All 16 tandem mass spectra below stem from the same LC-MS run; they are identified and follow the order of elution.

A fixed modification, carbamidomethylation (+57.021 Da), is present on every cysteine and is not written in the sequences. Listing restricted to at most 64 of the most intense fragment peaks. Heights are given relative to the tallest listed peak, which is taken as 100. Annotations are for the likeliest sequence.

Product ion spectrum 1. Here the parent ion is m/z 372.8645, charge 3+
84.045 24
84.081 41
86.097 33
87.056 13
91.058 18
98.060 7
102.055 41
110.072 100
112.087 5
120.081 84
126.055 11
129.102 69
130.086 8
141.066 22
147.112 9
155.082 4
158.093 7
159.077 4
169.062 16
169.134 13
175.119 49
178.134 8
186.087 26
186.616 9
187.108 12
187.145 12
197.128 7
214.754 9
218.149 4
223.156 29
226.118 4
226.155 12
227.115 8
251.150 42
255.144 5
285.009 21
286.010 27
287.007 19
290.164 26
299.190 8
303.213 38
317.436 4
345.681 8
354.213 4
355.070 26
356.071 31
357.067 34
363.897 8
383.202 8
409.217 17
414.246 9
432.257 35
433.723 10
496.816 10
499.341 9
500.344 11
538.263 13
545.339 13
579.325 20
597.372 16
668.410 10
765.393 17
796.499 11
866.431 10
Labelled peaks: 110.072 H immonium | 120.081 F immonium | 175.119 y1 | 251.150 b2 | 84.081 K-NH3 immonium | 102.055 E immonium | 303.213 y2 | 432.257 y3 | 86.097 L/I immonium | 223.156 a2 | 290.164 y4^2 | 84.045 E-H2O immonium | 141.066 int(TG-H2O) | 579.325 y4 | 409.217 b4 | 765.393 y6 | 538.263 b5 | 866.431 y7 | 433.723 y7^2 | 414.246 y3-H2O | 383.202 y6^2 | 345.681 y5-H2O^2 | 158.093 y1-NH3 | 112.087 R-NH3 immonium | 159.077 int(TG)
Putative peptide: HLTGEFEKR
Posterior probability: 99%
Matched intensity: 56% | Taxon: Dreissena polymorpha | Order taken from the database: H1-L2

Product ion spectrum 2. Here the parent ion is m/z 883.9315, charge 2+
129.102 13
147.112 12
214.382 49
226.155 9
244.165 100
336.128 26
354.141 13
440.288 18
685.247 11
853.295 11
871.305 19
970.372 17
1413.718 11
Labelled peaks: 244.165 y2 | 336.128 b3-H2O | 871.305 b8 | 440.288 y4 | 970.372 b9 | 129.102 y1-H2O | 354.141 b3 | 147.112 y1 | 685.247 b6 | 1413.718 y13 | 853.295 b8-H2O | 226.155 y2-H2O
Putative peptide: ESHSEDADVKTQPVPK
Posterior probability: 90%
Matched intensity: 84% | Taxon: Dreissena polymorpha | Order taken from the database: E1-H3, S4-D6, A7-D8, K10-Q12, P13-V14

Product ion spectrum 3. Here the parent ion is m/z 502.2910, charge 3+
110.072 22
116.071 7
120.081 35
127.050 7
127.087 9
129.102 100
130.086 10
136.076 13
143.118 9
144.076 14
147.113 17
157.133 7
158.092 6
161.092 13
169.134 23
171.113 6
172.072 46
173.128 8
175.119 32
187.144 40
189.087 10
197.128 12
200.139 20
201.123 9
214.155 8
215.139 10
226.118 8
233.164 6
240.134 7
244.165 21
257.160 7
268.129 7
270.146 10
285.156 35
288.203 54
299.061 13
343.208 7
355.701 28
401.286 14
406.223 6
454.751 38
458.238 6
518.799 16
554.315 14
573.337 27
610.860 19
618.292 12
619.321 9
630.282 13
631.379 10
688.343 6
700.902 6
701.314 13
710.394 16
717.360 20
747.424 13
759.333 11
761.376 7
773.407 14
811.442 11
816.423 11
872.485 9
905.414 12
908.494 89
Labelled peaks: 908.494 y8 | 288.203 y2 | 172.072 b2 | 454.751 y8^2 | 285.156 b3 | 175.119 y1 | 355.701 y6^2 | 573.337 y5 | 110.072 H immonium | 200.139 int(AK) | 610.860 y11^2 | 518.799 y9^2 | 710.394 y6 | 401.286 y3 | 554.315 y10^2 | 144.076 a2 | 811.442 y7 | 143.118 int(GL-CO) | 268.129 b3-NH3 | 257.160 a3 | 406.223 y7^2 | 171.113 int(GL) | 158.092 y1-NH3
Putative peptide: NGLLAKPTHGDIIR
Posterior probability: 99%
Matched intensity: 48% | Taxon: Dreissena polymorpha | Order taken from the database: N1-G2, G10-D11

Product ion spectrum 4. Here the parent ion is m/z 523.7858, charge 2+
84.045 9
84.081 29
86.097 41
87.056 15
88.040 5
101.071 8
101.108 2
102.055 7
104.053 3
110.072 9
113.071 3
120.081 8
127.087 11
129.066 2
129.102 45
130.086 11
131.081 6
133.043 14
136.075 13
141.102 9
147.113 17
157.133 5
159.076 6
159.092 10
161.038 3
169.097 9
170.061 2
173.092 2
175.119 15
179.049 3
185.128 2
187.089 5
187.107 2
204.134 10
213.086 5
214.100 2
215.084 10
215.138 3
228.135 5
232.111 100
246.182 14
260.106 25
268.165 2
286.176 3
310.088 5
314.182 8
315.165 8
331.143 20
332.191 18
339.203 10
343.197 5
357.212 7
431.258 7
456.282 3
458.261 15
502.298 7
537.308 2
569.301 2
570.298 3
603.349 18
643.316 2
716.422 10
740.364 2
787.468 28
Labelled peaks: 232.111 a2 | 129.102 y1-H2O | 86.097 L/I immonium | 84.081 K-NH3 immonium | 787.468 y8 | 260.106 b2 | 331.143 b3 | 332.191 y3 | 603.349 y6 | 147.113 y1 | 133.043 a1 | 130.086 y1-NH3 | 204.134 y2 | 716.422 y7 | 84.045 Q-NH3 immonium | 314.182 y3-H2O | 101.071 Q immonium | 315.165 y3-NH3 | 357.212 int(AITA) | 431.258 y4 | 502.298 y5 | 157.133 int(AI-CO) | 228.135 int(VQ) | 215.138 int(IT) | 286.176 int(AIT) | 187.107 y2-NH3 | 173.092 int(TA) | 185.128 int(AI) | 268.165 int(AIT-H2O) | 101.108 K immonium
Putative peptide: CVAITAVQGK
Posterior probability: 99%
Matched intensity: 68% | Order taken from the database: C1-V2

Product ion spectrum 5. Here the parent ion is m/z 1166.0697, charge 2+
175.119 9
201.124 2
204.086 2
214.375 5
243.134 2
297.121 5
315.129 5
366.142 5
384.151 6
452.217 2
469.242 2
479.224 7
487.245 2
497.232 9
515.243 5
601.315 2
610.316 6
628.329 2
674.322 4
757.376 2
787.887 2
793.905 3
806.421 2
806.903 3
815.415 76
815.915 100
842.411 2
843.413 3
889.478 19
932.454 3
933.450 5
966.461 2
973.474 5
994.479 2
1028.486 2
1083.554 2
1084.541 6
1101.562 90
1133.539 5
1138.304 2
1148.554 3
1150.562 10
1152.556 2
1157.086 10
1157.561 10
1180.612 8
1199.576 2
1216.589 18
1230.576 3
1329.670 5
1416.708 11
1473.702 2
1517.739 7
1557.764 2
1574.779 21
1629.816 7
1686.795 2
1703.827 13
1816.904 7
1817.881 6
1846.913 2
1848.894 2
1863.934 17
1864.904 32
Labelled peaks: 1101.562 y10 | 1574.779 y15 | 889.478 y8 | 1216.589 y11 | 1703.827 y16 | 1416.708 y13 | 1157.561 precursor-NH3^2 | 1157.086 precursor-H2O^2 | 497.232 b5-H2O | 1517.739 y14 | 1816.904 y17 | 1084.541 y10-NH3 | 610.316 b6-H2O | 384.151 b4-H2O | 315.129 b3 | 515.243 b5 | 1329.670 y12 | 297.121 b3-H2O | 843.413 y16-H2O^2 | 1230.576 b12 | 757.376 b7 | 1557.764 y15-NH3 | 1083.554 y10-H2O | 1199.576 y11-NH3 | 1686.795 y16-NH3 | 243.134 int(LE) | 787.887 y15^2 | 201.124 int(SL) | 628.329 b6
Putative peptide: EGQSLLEGTSIDPDATTRGQQK
Posterior probability: 90%
Matched intensity: 45% | Taxon: Dreissena polymorpha | Order taken from the database: E1-Q3, S4-L5, P13-D14, A15-K22

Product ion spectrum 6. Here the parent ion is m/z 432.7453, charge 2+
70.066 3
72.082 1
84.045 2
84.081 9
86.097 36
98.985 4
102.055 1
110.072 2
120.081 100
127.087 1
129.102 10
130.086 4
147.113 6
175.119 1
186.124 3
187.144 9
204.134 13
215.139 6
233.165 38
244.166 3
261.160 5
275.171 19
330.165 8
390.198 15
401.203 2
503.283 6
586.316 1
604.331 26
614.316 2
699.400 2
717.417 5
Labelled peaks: 120.081 F immonium | 233.165 a2 | 86.097 L/I immonium | 604.331 y6 | 275.171 y3 | 390.198 y4 | 204.134 y2 | 129.102 y1-H2O | 84.081 K-NH3 immonium | 187.144 int(LT-CO) | 330.165 int(TLD) | 147.113 y1 | 215.139 int(LT) | 503.283 y5 | 261.160 b2 | 717.417 y7 | 130.086 y1-NH3 | 186.124 y2-H2O | 401.203 int(TLDA) | 699.400 y7-H2O | 586.316 y6-H2O
Putative peptide: FLTLDAGK
Posterior probability: 99%
Matched intensity: 94% | Taxon: Dreissena polymorpha | Order taken from the database: none

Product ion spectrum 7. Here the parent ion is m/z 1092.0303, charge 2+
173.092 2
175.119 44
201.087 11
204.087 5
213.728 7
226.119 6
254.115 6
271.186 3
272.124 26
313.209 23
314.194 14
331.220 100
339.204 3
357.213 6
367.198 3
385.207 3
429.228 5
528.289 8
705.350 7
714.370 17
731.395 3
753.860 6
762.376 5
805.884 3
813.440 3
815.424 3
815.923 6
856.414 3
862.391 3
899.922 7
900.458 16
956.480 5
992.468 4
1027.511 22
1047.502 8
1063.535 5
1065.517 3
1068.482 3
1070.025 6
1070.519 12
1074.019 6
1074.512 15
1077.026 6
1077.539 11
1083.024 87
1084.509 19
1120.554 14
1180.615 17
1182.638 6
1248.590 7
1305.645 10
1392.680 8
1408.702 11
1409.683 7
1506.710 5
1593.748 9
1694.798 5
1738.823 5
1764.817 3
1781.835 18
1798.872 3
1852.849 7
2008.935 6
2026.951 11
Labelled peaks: 331.220 y2 | 1083.024 precursor-H2O^2 | 175.119 y1 | 272.124 b3 | 313.209 y2-H2O | 1027.511 y19^2 | 1781.835 y16-NH3 | 714.370 y5-NH3 | 900.458 y7-NH3 | 1120.554 y9-NH3 | 314.194 y2-NH3 | 201.087 b2 | 1305.645 y11-NH3 | 1593.748 y14-NH3 | 1392.680 y12-NH3 | 528.289 y4-NH3 | 899.922 y16^2 | 705.350 y12^2 | 1248.590 y10-NH3 | 1409.683 y12 | 1852.849 b18 | 254.115 b3-H2O | 2008.935 b19 | 357.213 a4 | 753.860 y13-NH3^2 | 762.376 y13^2 | 1506.710 y13-NH3 | 1694.798 y15-NH3 | 1063.535 y8-NH3 | 429.228 y3-NH3 | 956.480 y17^2 | 731.395 y5 | 813.440 y6-NH3 | 856.414 y15^2 | 367.198 b4-H2O | 805.884 y14^2 | 385.207 b4 | 1798.872 y16 | 173.092 a2
Putative peptide: EAAISTSNSGQGYSVWVDRR
Posterior probability: 99%
Matched intensity: 74% | Taxon: Dreissena polymorpha | Order taken from the database: S9-V15, W16-D18

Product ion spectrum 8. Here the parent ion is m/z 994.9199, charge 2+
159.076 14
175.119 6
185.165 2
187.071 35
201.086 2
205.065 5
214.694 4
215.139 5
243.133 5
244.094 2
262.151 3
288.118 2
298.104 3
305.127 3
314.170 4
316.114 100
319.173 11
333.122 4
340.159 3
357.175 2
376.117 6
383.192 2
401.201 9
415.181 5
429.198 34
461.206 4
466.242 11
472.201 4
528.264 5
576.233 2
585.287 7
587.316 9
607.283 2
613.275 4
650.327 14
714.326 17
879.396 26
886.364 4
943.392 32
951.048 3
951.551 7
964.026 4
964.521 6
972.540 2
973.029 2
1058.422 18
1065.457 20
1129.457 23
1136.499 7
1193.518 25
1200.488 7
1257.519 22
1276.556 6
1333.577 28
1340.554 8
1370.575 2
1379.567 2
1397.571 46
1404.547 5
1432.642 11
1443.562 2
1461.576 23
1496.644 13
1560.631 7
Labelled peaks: 316.114 b3 | 1397.571 y15-CH4SO | 187.071 b2 | 429.198 b4 | 943.392 y9 | 879.396 y9-CH4SO | 1193.518 y13-CH4SO | 1461.576 y15 | 1129.457 y11 | 1257.519 y13 | 1065.457 y11-CH4SO | 1058.422 y10 | 714.326 y6 | 650.327 y6-CH4SO | 159.076 a2 | 1496.644 y16-CH4SO | 319.173 y3 | 466.242 y4 | 401.201 a4 | 1340.554 y14-CH4SO | 1200.488 y12 | 585.287 b6 | 1136.499 y12-CH4SO | 1560.631 y16 | 175.119 y1 | 205.065 int(GM[Oxidation]) | 243.133 int(EI) | 215.139 int(EI-CO) | 528.264 b5 | 1404.547 y14 | 886.364 y8 | 314.170 int(AEI) | 613.275 y5 | 333.122 int(GM[Oxidation]GA) | 262.151 y2 | 298.104 b3-H2O | 201.086 int(AE) | 1443.562 y15-H2O | 244.094 int(ADG) | 288.118 a3
Putative peptide: DAEIVGM[Oxidation]GAADGGDTM[Oxidation]FGSR
Posterior probability: 99%
Matched intensity: 83% | Taxon: Dreissena polymorpha | Order taken from the database: D1-A2, G13-D14

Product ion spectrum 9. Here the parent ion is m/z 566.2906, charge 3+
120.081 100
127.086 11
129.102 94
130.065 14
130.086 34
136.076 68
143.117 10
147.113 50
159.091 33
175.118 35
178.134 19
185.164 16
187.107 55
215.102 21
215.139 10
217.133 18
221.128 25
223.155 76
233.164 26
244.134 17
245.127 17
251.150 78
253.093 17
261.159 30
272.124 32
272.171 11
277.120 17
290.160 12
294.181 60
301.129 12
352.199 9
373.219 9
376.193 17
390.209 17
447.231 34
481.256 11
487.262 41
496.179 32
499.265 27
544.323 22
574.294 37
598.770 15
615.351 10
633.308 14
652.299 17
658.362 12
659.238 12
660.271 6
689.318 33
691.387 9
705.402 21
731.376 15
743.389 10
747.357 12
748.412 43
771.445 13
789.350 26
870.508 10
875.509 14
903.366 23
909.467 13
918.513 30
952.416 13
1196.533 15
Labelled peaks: 120.081 F immonium | 136.076 Y immonium | 487.262 y4 | 574.294 y5 | 175.118 y1 | 689.318 y6 | 272.124 int(SPS) | 390.209 y3 | 244.134 y4^2 | 909.467 b7
Putative peptide: LKFEIYDVDSPSQR
Posterior probability: 90%
Matched intensity: 24% | Taxon: Dreissena polymorpha | Order taken from the database: L1-D7, S12-Q13

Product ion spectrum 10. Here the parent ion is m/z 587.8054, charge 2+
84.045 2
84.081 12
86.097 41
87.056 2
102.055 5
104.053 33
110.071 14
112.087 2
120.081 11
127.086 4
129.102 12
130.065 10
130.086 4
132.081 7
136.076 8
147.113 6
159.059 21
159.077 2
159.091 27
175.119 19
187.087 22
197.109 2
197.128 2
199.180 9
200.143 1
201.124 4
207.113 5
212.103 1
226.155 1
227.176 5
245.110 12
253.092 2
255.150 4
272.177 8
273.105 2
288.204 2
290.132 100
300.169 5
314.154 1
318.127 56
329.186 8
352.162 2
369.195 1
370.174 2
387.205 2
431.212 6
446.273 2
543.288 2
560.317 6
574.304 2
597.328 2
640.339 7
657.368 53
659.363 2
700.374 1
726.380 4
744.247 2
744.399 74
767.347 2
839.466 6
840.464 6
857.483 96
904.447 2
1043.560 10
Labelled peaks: 290.132 a2 | 857.483 y8 | 744.399 y7 | 318.127 b2 | 657.368 y6 | 86.097 L/I immonium | 104.053 M immonium | 159.091 W immonium | 175.119 y1 | 1043.560 y9 | 272.177 int(WL-CO) | 329.186 y6^2 | 640.339 y6-NH3 | 560.317 y5 | 840.464 y8-NH3 | 839.466 y8-H2O | 431.212 b3 | 300.169 int(WL) | 726.380 y7-H2O | 201.124 int(LS) | 446.273 y4 | 87.056 N immonium | 387.205 int(WLS) | 159.077 int(GT) | 543.288 y5-NH3 | 288.204 y2 | 112.087 R-NH3 immonium | 370.174 int(PNGT) | 212.103 int(PN)
Putative peptide: MWLSPNGTLR
Posterior probability: 99%
Matched intensity: 74% | Taxon: Dreissena polymorpha | Order taken from the database: G7-T8

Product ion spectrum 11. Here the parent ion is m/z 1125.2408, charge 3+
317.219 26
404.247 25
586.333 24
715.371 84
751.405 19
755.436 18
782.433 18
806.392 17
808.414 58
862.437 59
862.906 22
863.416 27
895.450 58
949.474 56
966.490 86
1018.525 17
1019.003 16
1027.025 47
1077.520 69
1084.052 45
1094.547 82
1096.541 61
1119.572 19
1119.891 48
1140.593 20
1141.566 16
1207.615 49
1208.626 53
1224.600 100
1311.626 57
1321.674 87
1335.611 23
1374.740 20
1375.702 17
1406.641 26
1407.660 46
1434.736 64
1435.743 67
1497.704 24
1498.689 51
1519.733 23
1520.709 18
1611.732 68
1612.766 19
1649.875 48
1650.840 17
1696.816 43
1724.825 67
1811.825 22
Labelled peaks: 1224.600 b11 | 1321.674 y13 | 966.490 y10 | 715.371 b7 | 1094.547 y11 | 1077.520 y11-NH3 | 1611.732 b15 | 1724.825 b16 | 1435.743 y14 13C | 1434.736 y14 | 1096.541 b10 | 862.437 b8 | 808.414 y8 | 895.450 y9 | 1311.626 b12 | 949.474 b9 | 1208.626 y12 13C | 1207.615 y12 | 1649.875 y16 | 1027.025 b19^2 | 1084.052 b20^2 | 863.416 b16^2 13C | 317.219 y3 | 404.247 y4 | 586.333 b6 | 1497.704 b14 | 1811.825 b17 | 862.906 b16^2 | 1140.593 b21^2 | 751.405 y7 | 1119.572 precursor-NH3^3 | 1520.709 b29-NH3^2 | 1018.525 b19-NH3^2
Putative peptide: RTGSLAEFSFQSGENISKLNIQASGPYSSVAK
Posterior probability: 99%
Matched intensity: 80% | Taxon: Dreissena polymorpha | Order taken from the database: R1-A6, G13-E14, P26-S28, V30-K32

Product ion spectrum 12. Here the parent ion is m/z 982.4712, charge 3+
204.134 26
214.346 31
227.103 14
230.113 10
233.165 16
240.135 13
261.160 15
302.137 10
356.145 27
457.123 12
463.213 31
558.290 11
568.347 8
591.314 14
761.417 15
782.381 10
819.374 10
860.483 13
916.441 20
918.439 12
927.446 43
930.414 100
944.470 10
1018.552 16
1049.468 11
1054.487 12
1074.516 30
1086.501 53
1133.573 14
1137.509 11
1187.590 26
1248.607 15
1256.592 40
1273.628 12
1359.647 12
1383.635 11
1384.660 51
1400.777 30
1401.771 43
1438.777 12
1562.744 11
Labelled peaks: 463.213 y5 | 204.134 y2 | 1018.552 y11 | 761.417 y8 | 1248.607 y13 | 591.314 y6 | 1133.573 y12 | 860.483 y9 | 1054.487 b9 | 1359.647 y14-NH3 | 1562.744 y15 | 1137.509 b10-H2O | 1383.635 b12 | 558.290 b5 | 302.137 b3
Putative peptide: AETQKDSFFTIDWQDDGTVGIKGSDGK
Posterior probability: 90%
Matched intensity: 25% | Taxon: Dreissena polymorpha | Order taken from the database: A1-T3, Q4-K5, D6-F9, T10-D12, W13-Q14, G17-T18, G20-I21, G23-D25, G26-K27

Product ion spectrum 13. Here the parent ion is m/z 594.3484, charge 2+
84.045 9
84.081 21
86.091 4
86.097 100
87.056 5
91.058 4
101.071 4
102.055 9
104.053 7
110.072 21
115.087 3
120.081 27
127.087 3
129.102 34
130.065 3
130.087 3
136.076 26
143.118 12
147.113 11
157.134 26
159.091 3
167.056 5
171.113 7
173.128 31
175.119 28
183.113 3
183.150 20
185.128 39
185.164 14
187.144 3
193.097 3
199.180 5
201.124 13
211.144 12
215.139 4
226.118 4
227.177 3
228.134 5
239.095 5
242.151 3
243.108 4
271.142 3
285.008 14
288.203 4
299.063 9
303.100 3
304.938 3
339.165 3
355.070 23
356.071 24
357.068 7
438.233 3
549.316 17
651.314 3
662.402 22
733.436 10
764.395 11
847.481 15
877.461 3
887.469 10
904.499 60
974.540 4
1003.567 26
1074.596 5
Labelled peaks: 86.097 L/I immonium | 904.499 y8 | 185.128 b2 | 175.119 y1 | 120.081 F immonium | 1003.567 y9 | 157.134 a2 | 662.402 y5 | 549.316 y4 | 847.481 y7 | 143.118 int(AV-CO) | 733.436 y6 | 887.469 y8-NH3 | 171.113 int(AV) | 228.134 int(IN) | 87.056 N immonium | 1074.596 y10 | 243.108 int(GNA) | 288.203 y2 | 438.233 b5-NH3 | 271.142 int(VGN)
Putative peptide: LAVGNAINFIR
Posterior probability: 99%
Matched intensity: 52% | Taxon: Dreissena polymorpha | Order taken from the database: N8-F9

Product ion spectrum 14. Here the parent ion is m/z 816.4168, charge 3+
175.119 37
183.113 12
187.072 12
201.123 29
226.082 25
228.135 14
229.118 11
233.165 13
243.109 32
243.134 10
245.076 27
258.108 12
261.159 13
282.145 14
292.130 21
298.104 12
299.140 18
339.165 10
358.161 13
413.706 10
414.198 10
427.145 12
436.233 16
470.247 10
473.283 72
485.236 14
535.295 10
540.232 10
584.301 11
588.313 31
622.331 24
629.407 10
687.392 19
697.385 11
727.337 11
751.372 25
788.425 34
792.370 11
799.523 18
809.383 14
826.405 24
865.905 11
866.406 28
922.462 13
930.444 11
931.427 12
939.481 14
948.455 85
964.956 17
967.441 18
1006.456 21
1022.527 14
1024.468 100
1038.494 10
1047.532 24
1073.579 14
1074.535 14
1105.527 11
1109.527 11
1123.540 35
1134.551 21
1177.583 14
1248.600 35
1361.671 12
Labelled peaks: 948.455 y8 | 473.283 y4 | 175.119 y1 | 1248.600 y11 | 788.425 y7 | 243.109 b2 | 588.313 y5 | 226.082 b2-NH3 | 826.405 b8 | 1047.532 y9 | 1134.551 y10 | 809.383 b8-NH3 | 939.481 b9 | 485.236 int(PTNTA) | 922.462 b9-NH3 | 931.427 y8-NH3 | 584.301 int(PTNTAV) | 727.337 b7 | 930.444 y8-H2O | 414.198 int(PTNT)
Putative peptide: NQPTNTAVLFLNSVCTVDGQLR
Posterior probability: 99%
Matched intensity: 41% | Taxon: Dreissena polymorpha | Order taken from the database: N1-Q2, P3-A7, F10-L11, T16-V17, G19-L21
Looks chimeric with: EADELFAAGEYQVGTDESVFNR/3 at m/z 816.37, with 436.233 y3 | 535.295 y4 | 622.331 y5 | 751.372 y6 | 866.406 y7 | 1024.468 y9 | 1123.540 y10

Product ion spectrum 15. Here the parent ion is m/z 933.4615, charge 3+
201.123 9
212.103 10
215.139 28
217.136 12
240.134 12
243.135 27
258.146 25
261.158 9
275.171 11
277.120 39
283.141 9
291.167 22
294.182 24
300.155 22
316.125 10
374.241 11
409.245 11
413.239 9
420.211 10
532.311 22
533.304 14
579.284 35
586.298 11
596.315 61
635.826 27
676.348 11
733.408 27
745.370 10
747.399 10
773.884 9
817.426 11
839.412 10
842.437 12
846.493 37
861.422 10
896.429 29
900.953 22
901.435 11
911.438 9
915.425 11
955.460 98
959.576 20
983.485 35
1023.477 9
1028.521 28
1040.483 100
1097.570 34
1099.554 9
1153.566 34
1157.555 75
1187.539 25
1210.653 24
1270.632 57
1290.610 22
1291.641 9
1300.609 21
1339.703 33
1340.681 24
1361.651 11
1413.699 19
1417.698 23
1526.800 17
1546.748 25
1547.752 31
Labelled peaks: 1040.483 y10 | 1157.555 b9 | 1270.632 b10 | 579.284 b9^2 | 1153.566 y11 | 1547.752 b12 13C | 896.429 y8 | 1028.521 b8 | 635.826 b10^2 | 258.146 y2-NH3 | 1546.748 b12 | 1417.698 b11 | 532.311 y5 | 275.171 y2 | 374.241 y3 | 915.425 b7 | 316.125 b2 | 420.211 y7^2 | 839.412 y7 | 1023.477 y10-NH3 | 773.884 b12^2
Putative peptide: WEINRSELELFEVLGSGCFGTVQK
Posterior probability: 99%
Matched intensity: 40% | Taxon: Dreissena polymorpha | Order taken from the database: W1-E2, I3-E7, G15-S16, C18-F19, G20-T21, Q23-K24
Looks chimeric with: GLELLELNGQLVYFTR/2 at m/z 933.01, with 300.155 b3 | 413.239 b4 | 586.298 y4 | 1097.570 y9 | 1210.653 y10 | 1339.703 y11

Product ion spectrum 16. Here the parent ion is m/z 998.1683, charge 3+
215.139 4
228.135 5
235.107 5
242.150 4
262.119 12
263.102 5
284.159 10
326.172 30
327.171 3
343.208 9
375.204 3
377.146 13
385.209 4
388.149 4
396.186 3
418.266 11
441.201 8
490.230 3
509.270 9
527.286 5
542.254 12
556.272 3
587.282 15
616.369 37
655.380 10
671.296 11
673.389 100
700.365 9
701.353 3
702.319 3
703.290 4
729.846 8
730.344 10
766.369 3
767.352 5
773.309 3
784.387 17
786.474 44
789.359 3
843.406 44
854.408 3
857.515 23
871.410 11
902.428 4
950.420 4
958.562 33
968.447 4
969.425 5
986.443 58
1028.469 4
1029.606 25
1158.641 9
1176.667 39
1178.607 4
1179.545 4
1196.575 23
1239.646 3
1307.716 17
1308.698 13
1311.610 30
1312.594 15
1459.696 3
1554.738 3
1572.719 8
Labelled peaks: 673.389 y7 | 986.443 b10 | 786.474 y8 | 1176.667 y12 | 616.369 y6 | 958.562 y10 | 1311.610 b13 | 326.172 int(DPI) | 1029.606 y11 | 857.515 y9 | 1196.575 b12 | 1307.716 y13 | 784.387 b8 | 587.282 int(PIDFN) | 377.146 int(DFN) | 262.119 int(FN) | 871.410 b9 | 418.266 y4 | 671.296 b7 | 655.380 y7-H2O | 284.159 b3 | 700.365 int(PIDFNL) | 1158.641 y12-H2O | 441.201 int(DPID) | 1572.719 b15 | 235.107 int(DF-CO) | 767.352 b8-NH3 | 969.425 b10-NH3 | 263.102 int(DF) | 228.135 int(NL) | 1179.545 b12-NH3 | 385.209 b4 | 215.139 int(TL) | 242.150 int(AIG) | 968.447 b10-H2O | 388.149 int(TGND) | 766.369 b8-H2O | 375.204 int(FNL) | 556.272 b6 | 490.230 int(IDFN)
Putative peptide: SPVTGNDISDPIDFNLMFATAIGPTGTLK
Posterior probability: 98%
Matched intensity: 79% | Taxon: Dreissena polymorpha | Order taken from the database: S1-V3, G5-N6, P11-I12, F14-N15, P24-T25, G26-K29

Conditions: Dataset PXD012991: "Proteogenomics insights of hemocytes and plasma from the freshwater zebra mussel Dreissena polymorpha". The sample originates from Dreissena polymorpha. The digesting enzyme was trypsin. The instrument used was Q Exactive.